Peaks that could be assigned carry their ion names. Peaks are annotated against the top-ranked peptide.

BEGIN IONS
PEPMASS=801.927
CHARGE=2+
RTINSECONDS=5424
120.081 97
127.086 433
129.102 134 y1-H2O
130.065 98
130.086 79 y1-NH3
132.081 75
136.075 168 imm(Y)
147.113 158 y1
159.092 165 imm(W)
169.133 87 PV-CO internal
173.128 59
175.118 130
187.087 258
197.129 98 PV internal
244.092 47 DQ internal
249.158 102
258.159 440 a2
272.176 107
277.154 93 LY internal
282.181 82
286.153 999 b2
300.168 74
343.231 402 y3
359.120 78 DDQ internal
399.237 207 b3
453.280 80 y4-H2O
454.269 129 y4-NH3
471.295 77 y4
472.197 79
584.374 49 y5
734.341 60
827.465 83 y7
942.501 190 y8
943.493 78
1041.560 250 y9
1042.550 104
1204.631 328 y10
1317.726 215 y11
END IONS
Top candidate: VWLYVDDQLQPVK - 99%
Modified residues: none; Formula: C76H115N17O21; Explained intensity: 71%; Cleavages seen: 9 of 12; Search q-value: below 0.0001; Species: Rattus norvegicus

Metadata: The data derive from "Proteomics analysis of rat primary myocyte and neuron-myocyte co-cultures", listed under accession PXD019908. Sample source (organism): Rattus norvegicus. The proteins were cleaved with trypsin. The instrument was Q Exactive.